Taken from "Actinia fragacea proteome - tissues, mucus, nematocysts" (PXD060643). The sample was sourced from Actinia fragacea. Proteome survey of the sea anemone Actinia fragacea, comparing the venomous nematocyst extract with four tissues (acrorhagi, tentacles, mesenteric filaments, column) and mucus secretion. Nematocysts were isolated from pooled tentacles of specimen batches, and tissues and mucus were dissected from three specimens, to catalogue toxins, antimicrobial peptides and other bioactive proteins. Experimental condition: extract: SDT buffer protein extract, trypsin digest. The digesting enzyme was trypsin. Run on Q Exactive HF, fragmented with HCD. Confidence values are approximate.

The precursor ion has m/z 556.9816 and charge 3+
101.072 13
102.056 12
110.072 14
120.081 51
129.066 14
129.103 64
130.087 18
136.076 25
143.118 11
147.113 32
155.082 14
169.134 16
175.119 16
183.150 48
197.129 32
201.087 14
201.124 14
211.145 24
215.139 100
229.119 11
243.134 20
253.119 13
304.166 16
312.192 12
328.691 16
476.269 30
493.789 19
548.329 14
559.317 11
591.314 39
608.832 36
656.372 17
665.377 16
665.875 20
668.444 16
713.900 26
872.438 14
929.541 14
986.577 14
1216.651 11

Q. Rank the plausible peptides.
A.
- EIPLTEGPLKPFAEK (secure, 99%)

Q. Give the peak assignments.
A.
- a1, 102.06
- immonium F, 120.08
- y1-H2O, 129.10
- y1-NH3, 130.09
- y1, 147.11
- int. GP, 155.08
- int. IP-CO, 183.15
- int. AE, 201.09
- int. IP, 211.15
- a2, 215.14
- b2, 243.13
- a3, 312.19
- y13³⁺, 476.27
- y9²⁺, 493.79
- y5, 591.31
- y11²⁺, 608.83
- y12-H2O²⁺, 656.37
- y12²⁺, 665.38
- y12²⁺ 13C, 665.88
- y13²⁺, 713.90
- y8, 929.54
- y9, 986.58
- y11, 1216.65